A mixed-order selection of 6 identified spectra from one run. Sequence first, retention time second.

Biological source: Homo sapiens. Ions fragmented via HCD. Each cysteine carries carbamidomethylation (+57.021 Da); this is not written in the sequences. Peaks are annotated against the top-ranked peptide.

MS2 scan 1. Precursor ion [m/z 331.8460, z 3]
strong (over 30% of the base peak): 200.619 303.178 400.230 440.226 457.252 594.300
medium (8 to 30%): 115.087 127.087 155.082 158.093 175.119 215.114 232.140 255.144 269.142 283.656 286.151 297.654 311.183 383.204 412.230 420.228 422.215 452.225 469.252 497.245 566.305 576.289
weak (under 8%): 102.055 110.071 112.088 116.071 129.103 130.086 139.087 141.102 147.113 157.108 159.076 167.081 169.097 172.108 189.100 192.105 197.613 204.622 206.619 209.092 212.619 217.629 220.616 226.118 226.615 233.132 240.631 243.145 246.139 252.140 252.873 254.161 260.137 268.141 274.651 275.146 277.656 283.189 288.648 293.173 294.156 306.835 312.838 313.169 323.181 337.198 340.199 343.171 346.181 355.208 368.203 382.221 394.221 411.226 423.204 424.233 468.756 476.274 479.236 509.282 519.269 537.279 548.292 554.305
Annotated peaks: [(175.119, "y1"), (232.140, "y2"), (303.178, "y3"), (400.230, "y4"), (200.619, "y4++"), (457.252, "y5"), (554.305, "y6"), (277.656, "y6++"), (420.228, "y8++"), (468.756, "y9++"), (312.838, "y9+++"), (155.082, "b2"), (311.183, "b3"), (440.226, "b4"), (220.616, "b4++"), (537.279, "b5"), (269.142, "b5++"), (594.300, "b6"), (297.654, "b6++"), (346.181, "b7++"), (157.108, "y1-H2O"), (158.093, "y1-NH3"), (215.114, "y2-NH3"), (286.151, "y3-NH3"), (382.221, "y4-H2O"), (383.204, "y4-NH3"), (192.105, "y4-NH3++"), (411.226, "y8-H2O++"), (293.173, "b3-H2O"), (294.156, "b3-NH3"), (422.215, "b4-H2O"), (423.204, "b4-NH3"), (519.269, "b5-H2O"), (260.137, "b5-H2O++"), (576.289, "b6-H2O"), (288.648, "b6-H2O++"), (127.087, "a2"), (283.189, "a3"), (412.230, "a4"), (509.282, "a5"), (566.305, "a6"), (141.102, "int. PA-CO"), (169.097, "int. PA"), (226.118, "int. GPA"), (254.161, "int. PR"), (102.055, "immonium E"), (112.088, "immonium R-NH3")]
Best hit: GPREPGPAGR - confident, 99%
tR = 27.9 min

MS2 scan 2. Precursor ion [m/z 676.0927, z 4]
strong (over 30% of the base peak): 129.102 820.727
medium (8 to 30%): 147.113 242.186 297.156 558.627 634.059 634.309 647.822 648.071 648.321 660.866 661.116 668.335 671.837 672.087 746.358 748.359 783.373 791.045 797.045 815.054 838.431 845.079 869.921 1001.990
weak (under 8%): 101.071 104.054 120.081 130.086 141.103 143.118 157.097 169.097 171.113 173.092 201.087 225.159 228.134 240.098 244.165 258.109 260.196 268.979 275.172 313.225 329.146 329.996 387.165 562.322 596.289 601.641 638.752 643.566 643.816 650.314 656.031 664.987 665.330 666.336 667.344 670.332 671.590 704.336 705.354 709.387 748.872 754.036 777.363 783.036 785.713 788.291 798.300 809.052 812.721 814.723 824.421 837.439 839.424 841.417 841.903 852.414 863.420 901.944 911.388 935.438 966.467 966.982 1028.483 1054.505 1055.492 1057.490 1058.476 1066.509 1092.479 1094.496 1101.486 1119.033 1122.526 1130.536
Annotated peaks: [(147.113, "y1"), (260.196, "y2"), (562.322, "y5"), (709.387, "y6"), (838.431, "y7"), (1054.505, "y9"), (596.289, "y10++"), (837.439, "y14++"), (558.627, "y14+++"), (901.944, "y15++"), (601.641, "y15+++"), (966.467, "y16++"), (1001.990, "y17++"), (668.335, "y17+++"), (1066.509, "y18++"), (1130.536, "y19++"), (754.036, "y19+++"), (797.045, "y20+++"), (820.727, "y21+++"), (863.420, "y22+++"), (647.822, "y22++++"), (242.186, "b2"), (313.225, "b3"), (1028.483, "b9"), (824.421, "b14++"), (664.987, "b17+++"), (785.713, "b20+++"), (814.723, "b21+++"), (852.414, "b22+++"), (129.102, "y1-H2O"), (130.086, "y1-NH3"), (225.159, "b2-NH3"), (671.590, "precursor-H2O++++"), (671.837, "precursor-NH3++++"), (329.146, "int. AEQ"), (101.071, "immonium Q"), (120.081, "immonium F"), (648.071, "y22++++ M+1"), (648.321, "y22++++ M+2"), (672.087, "precursor-NH3++++ M+1"), (815.054, "b21+++ M+1")]
Best hit: LKAEQEAEEPRKTHSEEFTNSLK - confident, 99%
tR = 74.5 min

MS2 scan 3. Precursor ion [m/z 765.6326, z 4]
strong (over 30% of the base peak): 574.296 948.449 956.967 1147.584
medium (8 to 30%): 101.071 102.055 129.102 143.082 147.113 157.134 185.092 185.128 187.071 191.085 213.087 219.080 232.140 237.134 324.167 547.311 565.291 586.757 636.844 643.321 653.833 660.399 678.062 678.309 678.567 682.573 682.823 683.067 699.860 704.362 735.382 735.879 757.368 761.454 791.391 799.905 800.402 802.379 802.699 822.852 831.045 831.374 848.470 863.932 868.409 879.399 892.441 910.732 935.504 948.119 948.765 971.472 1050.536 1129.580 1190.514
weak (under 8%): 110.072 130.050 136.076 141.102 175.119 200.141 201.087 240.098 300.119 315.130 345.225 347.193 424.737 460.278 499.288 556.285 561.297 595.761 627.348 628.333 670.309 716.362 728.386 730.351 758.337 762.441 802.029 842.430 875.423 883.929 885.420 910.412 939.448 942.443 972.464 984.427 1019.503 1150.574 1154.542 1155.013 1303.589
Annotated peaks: [(147.113, "y1"), (347.193, "y3"), (460.278, "y4"), (547.311, "y5"), (660.399, "y6"), (761.454, "y7"), (848.470, "y8"), (424.737, "y8++"), (935.504, "y9"), (1050.536, "y10"), (1147.584, "y11"), (574.296, "y11++"), (185.128, "b2"), (499.288, "b5"), (627.348, "b6"), (728.386, "b7"), (842.430, "b8"), (971.472, "b9"), (643.321, "b12++"), (699.860, "b13++"), (735.382, "b14++"), (799.905, "b15++"), (863.932, "b16++"), (892.441, "b17++"), (956.967, "b18++"), (129.102, "y1-H2O"), (1129.580, "y11-H2O"), (565.291, "y11-H2O++"), (791.391, "b15-NH3++"), (883.929, "b17-NH3++"), (948.449, "b18-NH3++"), (157.134, "a2"), (185.092, "int. PD-CO"), (187.071, "int. EG"), (200.141, "int. AK"), (201.087, "int. AE"), (213.087, "int. PD"), (300.119, "int. PDS"), (315.130, "int. EQG"), (101.071, "immonium Q"), (102.055, "immonium E"), (735.879, "b14++ M+1"), (800.402, "b15++ M+1")]
Best hit: ALAKDQTNEGKELAEQGEPDSSTLSLAEK - confident, 99%
tR = 119.6 min

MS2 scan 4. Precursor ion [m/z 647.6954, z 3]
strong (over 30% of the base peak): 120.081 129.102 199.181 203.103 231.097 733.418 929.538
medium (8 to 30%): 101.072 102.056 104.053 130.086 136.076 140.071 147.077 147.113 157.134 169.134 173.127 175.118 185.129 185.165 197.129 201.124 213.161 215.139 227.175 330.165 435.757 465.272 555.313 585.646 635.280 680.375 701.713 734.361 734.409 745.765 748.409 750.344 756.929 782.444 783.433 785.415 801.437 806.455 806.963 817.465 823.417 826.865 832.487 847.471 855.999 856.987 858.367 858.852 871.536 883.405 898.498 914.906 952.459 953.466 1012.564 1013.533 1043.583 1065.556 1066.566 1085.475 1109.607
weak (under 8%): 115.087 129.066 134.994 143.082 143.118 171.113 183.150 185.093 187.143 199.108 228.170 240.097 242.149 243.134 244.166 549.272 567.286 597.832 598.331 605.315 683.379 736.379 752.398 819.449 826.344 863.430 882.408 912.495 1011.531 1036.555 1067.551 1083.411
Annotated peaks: [(147.113, "y1"), (733.418, "y5"), (832.487, "y6"), (929.538, "y7"), (465.272, "y7++"), (1043.583, "y8"), (756.929, "y12++"), (806.455, "y13++"), (855.999, "y14++"), (231.097, "b2"), (330.165, "b3"), (785.415, "b7"), (898.498, "b8"), (1109.607, "b10"), (129.102, "y1-H2O"), (130.086, "y1-NH3"), (912.495, "y7-NH3"), (748.409, "y12-NH3++"), (847.471, "y14-NH3++"), (203.103, "a2"), (783.433, "int. PVWRPF"), (102.056, "immonium E"), (120.081, "immonium F"), (806.963, "y13++ M+1")]
Best hit: TEVVKNNLNPVWRPFK - confident, 99%
tR = 146.9 min

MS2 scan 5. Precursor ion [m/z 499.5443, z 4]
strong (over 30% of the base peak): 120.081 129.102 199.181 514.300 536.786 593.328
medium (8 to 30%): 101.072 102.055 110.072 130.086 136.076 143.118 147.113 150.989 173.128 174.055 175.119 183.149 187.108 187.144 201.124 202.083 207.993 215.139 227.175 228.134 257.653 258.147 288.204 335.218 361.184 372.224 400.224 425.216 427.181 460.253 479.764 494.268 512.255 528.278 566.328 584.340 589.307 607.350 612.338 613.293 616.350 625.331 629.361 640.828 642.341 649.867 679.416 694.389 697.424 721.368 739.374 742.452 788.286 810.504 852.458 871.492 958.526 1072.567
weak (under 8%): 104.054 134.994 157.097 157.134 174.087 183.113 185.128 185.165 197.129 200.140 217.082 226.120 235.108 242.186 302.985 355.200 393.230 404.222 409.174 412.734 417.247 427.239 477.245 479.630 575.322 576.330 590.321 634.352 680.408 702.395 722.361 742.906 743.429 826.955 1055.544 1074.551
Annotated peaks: [(147.113, "y1"), (372.224, "y3"), (629.361, "y5"), (742.452, "y6"), (871.492, "y7"), (958.526, "y8"), (479.764, "y8++"), (1072.567, "y9"), (536.786, "y9++"), (593.328, "y10++"), (649.867, "y11++"), (826.955, "y15++"), (242.186, "b2"), (584.340, "b6"), (697.424, "b7"), (810.504, "b8"), (129.102, "y1-H2O"), (130.086, "y1-NH3"), (258.147, "y2-NH3"), (355.200, "y3-NH3"), (612.338, "y5-NH3"), (427.239, "y7-H2O++"), (1055.544, "y9-NH3"), (528.278, "y9-NH3++"), (566.328, "b6-H2O"), (679.416, "b7-H2O"), (101.072, "immonium Q"), (102.055, "immonium E")]
Best hit: IKTPSGLLINSELEKPQK - confident, 99%
tR = 140.3 min

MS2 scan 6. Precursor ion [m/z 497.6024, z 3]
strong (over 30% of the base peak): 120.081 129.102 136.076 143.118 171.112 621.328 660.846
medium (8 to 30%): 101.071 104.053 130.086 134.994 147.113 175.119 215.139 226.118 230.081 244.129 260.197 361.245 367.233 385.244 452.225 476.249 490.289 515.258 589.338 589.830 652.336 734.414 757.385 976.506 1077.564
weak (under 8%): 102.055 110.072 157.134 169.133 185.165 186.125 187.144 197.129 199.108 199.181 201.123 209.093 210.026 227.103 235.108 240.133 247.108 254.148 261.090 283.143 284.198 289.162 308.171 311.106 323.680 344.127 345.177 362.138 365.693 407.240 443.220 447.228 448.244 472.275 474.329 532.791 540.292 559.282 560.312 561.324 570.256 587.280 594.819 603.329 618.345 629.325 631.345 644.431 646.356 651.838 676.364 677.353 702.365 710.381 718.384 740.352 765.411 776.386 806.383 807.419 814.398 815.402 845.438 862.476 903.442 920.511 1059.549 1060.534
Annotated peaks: [(147.113, "y1"), (260.197, "y2"), (361.245, "y3"), (490.289, "y4"), (621.328, "y5"), (734.414, "y6"), (862.476, "y7"), (976.506, "y8"), (1077.564, "y9"), (603.329, "y10++"), (660.846, "y11++"), (710.381, "y12++"), (171.112, "b2"), (629.325, "b6"), (757.385, "b7"), (129.102, "y1-H2O"), (130.086, "y1-NH3"), (472.275, "y4-H2O"), (845.438, "y7-NH3"), (1059.549, "y9-H2O"), (1060.534, "y9-NH3"), (594.819, "y10-NH3++"), (651.838, "y11-H2O++"), (652.336, "y11-NH3++"), (199.108, "b4-NH3++"), (740.352, "b7-NH3"), (143.118, "a2"), (187.144, "int. TL-CO"), (197.129, "int. TL-H2O"), (215.139, "int. TL"), (244.129, "int. DK"), (261.090, "int. ME"), (344.127, "int. MET-H2O"), (345.177, "int. DKT"), (362.138, "int. MET"), (101.071, "immonium Q"), (102.055, "immonium E"), (104.053, "immonium M")]
Best hit: AVDKTNQLMETLK - confident, 99%
tR = 111.9 min